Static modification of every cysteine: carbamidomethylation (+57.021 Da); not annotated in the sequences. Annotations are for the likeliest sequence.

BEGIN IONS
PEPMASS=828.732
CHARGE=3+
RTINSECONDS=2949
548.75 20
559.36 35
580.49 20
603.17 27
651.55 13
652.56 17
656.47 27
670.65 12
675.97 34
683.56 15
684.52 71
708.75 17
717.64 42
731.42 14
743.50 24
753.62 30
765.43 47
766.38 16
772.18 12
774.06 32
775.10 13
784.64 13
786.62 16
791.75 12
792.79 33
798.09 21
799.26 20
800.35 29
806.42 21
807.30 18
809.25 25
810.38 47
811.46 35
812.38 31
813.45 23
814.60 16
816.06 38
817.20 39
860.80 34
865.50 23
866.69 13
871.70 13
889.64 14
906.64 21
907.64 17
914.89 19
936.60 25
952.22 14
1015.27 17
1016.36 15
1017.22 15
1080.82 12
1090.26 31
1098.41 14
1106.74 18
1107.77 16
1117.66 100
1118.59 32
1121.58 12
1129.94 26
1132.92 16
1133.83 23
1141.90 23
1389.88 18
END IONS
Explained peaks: y(4) 559.36; b(10)^2 603.17; y(5) 656.47; b(11)^2 684.52; y(6) 743.50; b(6) 765.43; b(6) M+1 766.38; y(14)^2 860.80; b(14)^2 871.70; y(9) 1117.66; y(9) M+1 1118.59
Candidate: CQIHLLPNNNYPNYSPWTPR
Match probability: 99%
Other possibilities: none found
PTMs: only the fixed ones
Intensity explained: 27%
Backbone bonds with an ion: 6 of 19
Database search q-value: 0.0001
From protein: Uncharacterized protein (Tb11.01.8120, Q381E3)
Precursor neutral mass: 2483.174 Da
Stretches of unproven order: C1-L6, P7-N10, P12-Y14, W17-R20

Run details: Organism: Trypanosoma brucei brucei TREU927. Sample details: strain: TREU927; material: affinity-purified mitoribosomal small subunit assembly intermediate. Enzymatic digestion was performed using trypsin. Instrument used: LTQ Orbitrap Elite. Low-resolution MS/MS; allow 0.5 m/z on fragment masses.